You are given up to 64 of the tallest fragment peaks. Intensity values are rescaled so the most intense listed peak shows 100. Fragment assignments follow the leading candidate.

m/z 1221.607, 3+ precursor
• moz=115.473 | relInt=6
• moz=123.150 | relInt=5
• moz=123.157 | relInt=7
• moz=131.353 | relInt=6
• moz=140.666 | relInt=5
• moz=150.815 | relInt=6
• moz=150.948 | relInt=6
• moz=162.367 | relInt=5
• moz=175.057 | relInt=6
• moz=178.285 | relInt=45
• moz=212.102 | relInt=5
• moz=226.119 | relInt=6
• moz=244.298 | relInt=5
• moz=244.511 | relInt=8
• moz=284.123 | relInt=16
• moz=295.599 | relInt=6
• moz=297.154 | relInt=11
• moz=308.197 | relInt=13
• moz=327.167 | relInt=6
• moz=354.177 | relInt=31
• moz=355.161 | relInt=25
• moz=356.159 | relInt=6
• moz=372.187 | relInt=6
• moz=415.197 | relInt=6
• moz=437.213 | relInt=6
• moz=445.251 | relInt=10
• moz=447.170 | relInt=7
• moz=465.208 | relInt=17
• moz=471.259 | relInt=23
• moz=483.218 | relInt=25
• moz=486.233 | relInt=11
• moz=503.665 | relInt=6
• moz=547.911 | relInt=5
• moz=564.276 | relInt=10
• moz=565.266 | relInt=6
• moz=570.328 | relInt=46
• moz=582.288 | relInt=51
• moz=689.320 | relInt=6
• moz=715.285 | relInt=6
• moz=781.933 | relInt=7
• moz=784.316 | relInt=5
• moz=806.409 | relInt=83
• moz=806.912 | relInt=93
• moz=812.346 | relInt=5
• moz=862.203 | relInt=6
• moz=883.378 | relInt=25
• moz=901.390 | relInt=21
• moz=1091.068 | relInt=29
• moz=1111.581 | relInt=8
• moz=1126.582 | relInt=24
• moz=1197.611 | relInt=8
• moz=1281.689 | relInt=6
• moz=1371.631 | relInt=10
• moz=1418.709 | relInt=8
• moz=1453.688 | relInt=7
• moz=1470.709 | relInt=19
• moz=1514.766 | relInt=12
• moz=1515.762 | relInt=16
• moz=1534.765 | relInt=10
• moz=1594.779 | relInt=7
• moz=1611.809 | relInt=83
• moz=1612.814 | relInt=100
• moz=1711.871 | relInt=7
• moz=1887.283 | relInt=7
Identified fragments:
| m/z | ion |
|---|---|
| 445.251 | y4 |
| 689.320 | y6 +ED |
| 1126.582 | y10 |
| 1197.611 | y11 +A |
| 1514.766 | y14 +PGY |
| 1611.809 | y15 +P |
| 806.409 | y15++ |
| 1091.068 | y20++ |
| 284.123 | b3 +[Acetyl]-SGP |
| 355.161 | b4 +A |
| 483.218 | b5 +Q |
| 582.288 | b6 +V |
| 1594.779 | y15-NH3 |
| 1418.709 | y27-NH3++ |
| 465.208 | b5-H2O |
| 564.276 | b6-H2O |
| 565.266 | b6-NH3 |
| 327.167 | a4 |
| 226.119 | internal-GPA |
| 297.154 | internal-PAQ |
| 308.197 | internal-PPI |
| 354.177 | internal-GPAQ |
| 356.159 | internal-SPNG |
| 415.197 | internal-PPGY |
| 447.170 | internal-PMMS |
| 471.259 | internal-PPIY |
| 486.233 | internal-PPGYA |
| 570.328 | internal-PPIYV |
| 806.912 | y15++ 13C |
| 1515.762 | y14 13C |
| 1612.814 | y15 13C |
Ranked matches:
#1 [Acetyl]-SGPAQVPMMSPNGSVPPIYVPPGYAPQVIEDNGVR: 90%
Monoisotopic mass: 3661.7909 Da | Share of listed intensity explained: 73% | Bonds covered: 11 of 34 | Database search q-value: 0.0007 | Order not shown by the fragments: S1-P3, P7-V15, P16-V20, P22-Y24, P26-I29, E30-D31, N32-R35

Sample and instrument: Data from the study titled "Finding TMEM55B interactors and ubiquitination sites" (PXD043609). Sample source (organism): Homo sapiens. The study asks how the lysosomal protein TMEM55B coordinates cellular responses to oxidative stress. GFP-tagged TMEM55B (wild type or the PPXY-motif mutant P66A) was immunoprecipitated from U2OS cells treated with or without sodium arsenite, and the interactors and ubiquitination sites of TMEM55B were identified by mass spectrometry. Sample details: strain: U2OS; material: cells; genotype: overexpression of TMEM55B-GFP; extract: GFP immunoprecipitation, gel bands. The proteins had been digested by trypsin. The instrument was Orbitrap Fusion Lumos, and the fragmentation method was HCD.